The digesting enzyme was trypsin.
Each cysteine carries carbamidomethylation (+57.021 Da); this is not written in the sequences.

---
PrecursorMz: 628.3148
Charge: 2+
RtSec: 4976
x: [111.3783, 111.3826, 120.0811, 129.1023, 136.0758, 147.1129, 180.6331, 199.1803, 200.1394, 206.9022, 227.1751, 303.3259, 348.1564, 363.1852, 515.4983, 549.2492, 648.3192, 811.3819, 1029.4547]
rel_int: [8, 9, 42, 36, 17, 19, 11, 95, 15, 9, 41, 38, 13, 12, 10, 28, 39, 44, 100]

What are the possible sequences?
ILSMYVGESEK
P(correct): 99%

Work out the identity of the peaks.
129.1023 is y1-H2O, 136.0758 is immonium Y, 147.1129 is y1, 199.1803 is a2, 227.1751 is b2, 363.1852 is y3, 549.2492 is y5, 648.3192 is y6, 811.3819 is y7, 1029.4547 is y9

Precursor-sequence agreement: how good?
Error -1.2 ppm vs. calculated m/z 628.3156.

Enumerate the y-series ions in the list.
y1, y3, y5, y6, y7 and y9.

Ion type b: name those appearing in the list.
b2.

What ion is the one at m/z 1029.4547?
m/z 1029.4547 is y9: the last 9 residues (SMYVGESEK), charge 1+.